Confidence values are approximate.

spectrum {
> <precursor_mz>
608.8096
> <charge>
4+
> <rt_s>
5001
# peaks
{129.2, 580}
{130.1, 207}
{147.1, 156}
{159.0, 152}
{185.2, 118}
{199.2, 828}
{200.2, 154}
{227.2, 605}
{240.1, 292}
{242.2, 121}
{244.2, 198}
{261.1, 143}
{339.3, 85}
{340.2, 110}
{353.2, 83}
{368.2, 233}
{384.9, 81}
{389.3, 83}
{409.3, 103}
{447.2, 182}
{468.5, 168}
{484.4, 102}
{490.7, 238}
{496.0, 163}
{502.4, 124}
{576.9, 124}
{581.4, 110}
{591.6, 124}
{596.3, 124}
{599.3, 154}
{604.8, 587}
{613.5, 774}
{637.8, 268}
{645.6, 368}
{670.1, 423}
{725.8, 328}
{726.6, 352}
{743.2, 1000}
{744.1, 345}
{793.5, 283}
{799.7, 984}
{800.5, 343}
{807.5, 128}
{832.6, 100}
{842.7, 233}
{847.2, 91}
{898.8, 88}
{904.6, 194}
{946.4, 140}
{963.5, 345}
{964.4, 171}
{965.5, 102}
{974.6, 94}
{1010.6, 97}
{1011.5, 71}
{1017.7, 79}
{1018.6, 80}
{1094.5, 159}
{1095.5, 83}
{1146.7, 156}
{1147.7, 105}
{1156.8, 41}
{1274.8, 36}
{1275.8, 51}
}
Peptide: [Gln->pyro-Glu]-QQQMHIVDMLSKEIHELQNK [almost certain, 99%]
Modified residues: cyclisation to pyroglutamate on the N-terminus
Theoretical neutral mass: 2431.1988 Da
Species: Mus musculus
Observed mass: 2431.209 Da
Peak assignments: 129.2 y1-H2O, 147.1 y1, 240.1 b2, 244.2 y2-NH3, 261.1 y2, 340.2 a3, 368.2 b3, 384.9 y6++, 389.3 y3, 409.3 y10+++, 447.2 y11+++, 490.7 y12+++, 502.4 y4, 613.5 y10++, 645.6 y16+++, 670.1 y11++, 842.7 y14++, 898.8 y15++, 946.4 b8-NH3, 963.5 b8, 964.4 b8 M+1, 1010.6 y8, 1011.5 y8 M+1, 1094.5 b9, 1095.5 b9 M+1

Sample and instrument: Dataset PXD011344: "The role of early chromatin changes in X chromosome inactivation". The sample derives from Mus musculus. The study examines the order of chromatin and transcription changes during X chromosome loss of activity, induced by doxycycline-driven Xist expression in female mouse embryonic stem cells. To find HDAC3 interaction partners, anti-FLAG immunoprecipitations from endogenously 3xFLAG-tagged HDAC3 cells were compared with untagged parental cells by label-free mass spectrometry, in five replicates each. Experimental condition: strain: TX1072 female embryonic stem cell line or derived clone; material: embryonic stem cell nuclear extract; extract: anti-FLAG immunoprecipitation, on-bead digest. Proteins were cut into peptides with trypsin. Tandem mass spectra were obtained on Orbitrap Fusion by means of HCD fragmentation. Expect fragment mass errors of up to 0.5 m/z.